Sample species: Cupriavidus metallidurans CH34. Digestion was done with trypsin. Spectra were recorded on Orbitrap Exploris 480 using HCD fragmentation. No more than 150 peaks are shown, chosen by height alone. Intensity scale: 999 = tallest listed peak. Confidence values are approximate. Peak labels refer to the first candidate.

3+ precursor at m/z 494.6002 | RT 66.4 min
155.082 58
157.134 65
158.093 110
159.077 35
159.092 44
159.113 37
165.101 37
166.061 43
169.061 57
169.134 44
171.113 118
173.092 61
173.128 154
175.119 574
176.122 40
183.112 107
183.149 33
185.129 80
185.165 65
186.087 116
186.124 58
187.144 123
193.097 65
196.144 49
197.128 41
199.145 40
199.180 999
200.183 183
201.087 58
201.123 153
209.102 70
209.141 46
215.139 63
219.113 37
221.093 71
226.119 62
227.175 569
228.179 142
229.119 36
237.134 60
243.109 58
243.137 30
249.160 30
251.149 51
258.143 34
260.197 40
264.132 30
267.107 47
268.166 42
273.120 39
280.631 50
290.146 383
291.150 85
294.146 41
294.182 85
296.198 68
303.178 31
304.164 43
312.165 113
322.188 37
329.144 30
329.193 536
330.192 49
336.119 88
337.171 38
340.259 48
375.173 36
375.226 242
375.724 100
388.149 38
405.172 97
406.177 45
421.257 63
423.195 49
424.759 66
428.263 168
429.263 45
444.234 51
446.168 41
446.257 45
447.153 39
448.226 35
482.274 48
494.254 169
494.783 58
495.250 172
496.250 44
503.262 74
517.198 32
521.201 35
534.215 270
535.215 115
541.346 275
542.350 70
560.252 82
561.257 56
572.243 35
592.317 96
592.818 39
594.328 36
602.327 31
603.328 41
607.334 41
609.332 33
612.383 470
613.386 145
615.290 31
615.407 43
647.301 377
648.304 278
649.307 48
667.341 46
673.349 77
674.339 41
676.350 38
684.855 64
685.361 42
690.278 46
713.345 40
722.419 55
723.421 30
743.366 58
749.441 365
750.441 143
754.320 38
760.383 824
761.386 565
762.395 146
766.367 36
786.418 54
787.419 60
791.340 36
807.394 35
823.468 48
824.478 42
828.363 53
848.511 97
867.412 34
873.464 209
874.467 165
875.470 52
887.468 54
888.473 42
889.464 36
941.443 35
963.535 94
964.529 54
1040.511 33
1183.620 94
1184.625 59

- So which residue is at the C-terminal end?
  Arginine [R].

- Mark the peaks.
  175.119 (y1 +R), 329.193 (y3 +PG), 165.101 (y3++), 428.263 (y4 +V), 541.346 (y5 +L), 612.383 (y6 +A), 749.441 (y7 +H), 375.226 (y7++), 848.511 (y8 +V), 424.759 (y8++), 963.535 (y9 +D), 482.274 (y9++), 1183.620 (y11 +GY), 592.317 (y11++), 684.855 (y13++ +GQ), 171.113 (b2 +IG), 941.443 (b9), 158.093 (y1-NH3), 312.165 (y3-NH3), 676.350 (y13-NH3++), 243.109 (internal GQG), 322.188 (internal HAL), 336.119 (internal GYD), 421.257 (internal VHAL), 176.122 (y1 isotope), 375.724 (y7++ isotope), 429.263 (y4 isotope), 542.350 (y5 isotope), 592.818 (y11++ isotope), 613.386 (y6 isotope), 685.361 (y13++ isotope), 750.441 (y7 isotope), 1184.625 (y11 isotope)

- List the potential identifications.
  IGQGYDVHALVPGR
Estimated confidence: secure, 99%
Probable co-eluting peptide: ILLIEDDR, 2+, precursor 493.78. Ions: 227.175 (b2), 290.146 (y2), 340.259 (b3), 405.172 (y3), 534.215 (y4), 647.301 (y5), 760.383 (y6), 873.464 (y7)